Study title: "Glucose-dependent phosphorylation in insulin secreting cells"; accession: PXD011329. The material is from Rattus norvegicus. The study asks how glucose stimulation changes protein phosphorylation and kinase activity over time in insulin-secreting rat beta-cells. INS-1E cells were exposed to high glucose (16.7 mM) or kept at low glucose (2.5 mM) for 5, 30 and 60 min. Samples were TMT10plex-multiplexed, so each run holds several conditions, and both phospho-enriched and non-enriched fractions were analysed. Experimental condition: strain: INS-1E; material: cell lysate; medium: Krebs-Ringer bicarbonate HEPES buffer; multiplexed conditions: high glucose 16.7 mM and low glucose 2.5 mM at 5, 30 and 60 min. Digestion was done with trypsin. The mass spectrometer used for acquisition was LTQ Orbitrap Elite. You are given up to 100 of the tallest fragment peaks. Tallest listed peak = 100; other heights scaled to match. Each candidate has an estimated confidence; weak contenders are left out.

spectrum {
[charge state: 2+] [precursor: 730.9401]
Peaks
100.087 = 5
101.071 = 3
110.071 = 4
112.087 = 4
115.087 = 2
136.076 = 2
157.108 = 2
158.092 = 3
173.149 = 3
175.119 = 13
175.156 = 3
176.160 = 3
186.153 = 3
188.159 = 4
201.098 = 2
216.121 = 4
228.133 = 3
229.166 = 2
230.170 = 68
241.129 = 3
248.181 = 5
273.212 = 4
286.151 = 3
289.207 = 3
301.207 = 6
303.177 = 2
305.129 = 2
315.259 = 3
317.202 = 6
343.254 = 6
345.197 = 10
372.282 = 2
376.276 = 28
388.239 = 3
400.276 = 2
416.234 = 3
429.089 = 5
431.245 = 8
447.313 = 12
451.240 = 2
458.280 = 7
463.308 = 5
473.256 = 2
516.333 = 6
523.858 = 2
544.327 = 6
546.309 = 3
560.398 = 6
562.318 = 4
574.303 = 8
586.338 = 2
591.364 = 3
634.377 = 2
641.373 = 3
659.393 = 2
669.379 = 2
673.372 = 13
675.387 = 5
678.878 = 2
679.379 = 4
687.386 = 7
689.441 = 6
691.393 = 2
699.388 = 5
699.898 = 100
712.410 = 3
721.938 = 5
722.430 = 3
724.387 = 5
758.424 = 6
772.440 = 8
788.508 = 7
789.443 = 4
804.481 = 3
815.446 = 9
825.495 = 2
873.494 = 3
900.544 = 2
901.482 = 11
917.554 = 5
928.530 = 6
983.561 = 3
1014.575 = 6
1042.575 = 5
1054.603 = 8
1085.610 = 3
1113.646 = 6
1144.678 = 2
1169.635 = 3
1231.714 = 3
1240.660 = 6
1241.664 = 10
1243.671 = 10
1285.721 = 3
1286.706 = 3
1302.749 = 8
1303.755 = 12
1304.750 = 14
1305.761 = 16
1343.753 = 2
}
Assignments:
y1 376.28
y2 447.31
y3 560.40
y4 689.44
y5 788.51
y6 917.55
y8 1144.68
b1 317.20
b2 431.25
b3 544.33
b4 673.37
b5 772.44
b6 901.48
b7 1014.58
b8 1085.61
a1 289.21
a3 516.33
a6 873.49
precursor-H2O++ 721.94
precursor-NH3++ 722.43
cleaved tag 230.17
ID: (tmt)-SNLEVEIAK(tmt), 0.99
PTMs: a TMT 6/10/11-plex tag on the N-terminus and a TMT 6/10/11-plex tag on K9; Molecular formula: C59[13C]8H115N13[15N]2O20; Precursor mass error: +0.3 ppm; Explained intensity: 32%; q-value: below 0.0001; Protein: CD2-associated protein (Cd2ap, F1LRS8); Residues: 621-629; Species: Rattus norvegicus; Precursor neutral mass: 1459.866 Da; Order not fixed by the main ion series: none